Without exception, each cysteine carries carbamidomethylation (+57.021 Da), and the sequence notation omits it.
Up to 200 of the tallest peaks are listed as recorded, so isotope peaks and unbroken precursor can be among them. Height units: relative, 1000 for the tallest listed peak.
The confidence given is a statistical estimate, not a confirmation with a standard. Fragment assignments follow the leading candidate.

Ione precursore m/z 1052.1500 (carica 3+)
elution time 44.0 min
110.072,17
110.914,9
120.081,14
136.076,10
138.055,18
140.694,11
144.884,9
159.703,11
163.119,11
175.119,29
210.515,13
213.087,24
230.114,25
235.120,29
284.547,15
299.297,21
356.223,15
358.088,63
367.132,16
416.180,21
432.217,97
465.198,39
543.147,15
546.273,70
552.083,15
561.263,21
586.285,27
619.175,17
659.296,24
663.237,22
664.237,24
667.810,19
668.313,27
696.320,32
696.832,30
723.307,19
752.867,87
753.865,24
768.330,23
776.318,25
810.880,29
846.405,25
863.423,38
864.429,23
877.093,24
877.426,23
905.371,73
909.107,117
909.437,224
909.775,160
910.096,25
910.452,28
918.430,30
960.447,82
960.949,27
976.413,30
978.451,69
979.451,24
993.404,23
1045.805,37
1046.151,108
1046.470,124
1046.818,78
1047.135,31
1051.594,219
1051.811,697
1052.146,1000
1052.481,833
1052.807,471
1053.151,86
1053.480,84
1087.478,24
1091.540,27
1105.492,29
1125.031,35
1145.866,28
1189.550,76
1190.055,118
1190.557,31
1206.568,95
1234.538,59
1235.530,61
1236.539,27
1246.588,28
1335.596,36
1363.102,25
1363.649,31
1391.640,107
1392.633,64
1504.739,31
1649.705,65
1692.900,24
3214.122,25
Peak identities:
| m/z | ion |
|---|---|
| 1052.146 | parent^3+ |
| 1052.481 | parent^3+ iso1 |
| 1052.807 | parent^3+ iso2 |
| 1046.470 | parent-NH3^3+ |
| 1190.055 | y21^2+ iso1 |
| 1046.151 | parent-H2O^3+ |
| 1391.640 | y12 |
| 432.217 | y3 |
| 1206.568 | y10 |
| 752.867 | y13^2+ |
| 960.447 | y17^2+ |
| 1189.550 | y21^2+ |
| 546.273 | y9^2+ |
| 978.451 | y8 |
| 1392.633 | y12 iso1 |
| 1235.530 | b11 |
| 863.423 | y7 |
| 1125.031 | y20^2+ |
| 696.320 | y12^2+ |
| 1504.739 | y13 |
| 1190.557 | y21^2+ iso2 |
| 976.413 | b9-NH3 |
| 235.120 | int(PH) |
| 175.119 | y1 |
| 668.313 | y11^2+ iso1 |
| 1091.540 | y9 |
| 1236.539 | b11 iso1 |
| 960.949 | y17^2+ iso1 |
| 230.114 | int(TQ) |
| 846.405 | y7-NH3 |
| 659.296 | y11-NH3^2+ |
| 979.451 | y8 iso1 |
| 864.429 | y7 iso1 |
| 416.180 | int(TQAD) |
| 561.263 | y4 |
| 667.810 | y11^2+ |
| 110.072 | H immonium |
Best hit: ENDAPHLESLETQADLGQDLDSSKEQER [0.90]
Modified residues: none | Molecular formula: C128H204N38O55 | Monoisotopic mass: 3153.4334 Da | Error: -1.7 ppm | Share of listed intensity explained: 58% | Bond coverage: 13 of 27 | Precursor neutral mass: 3153.428 Da | Order taken from the database: E1-L7, S9-E11, T12-D15, S22-K24, Q26-E27

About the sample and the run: Source organism: Homo sapiens. Fragmentation was done with HCD.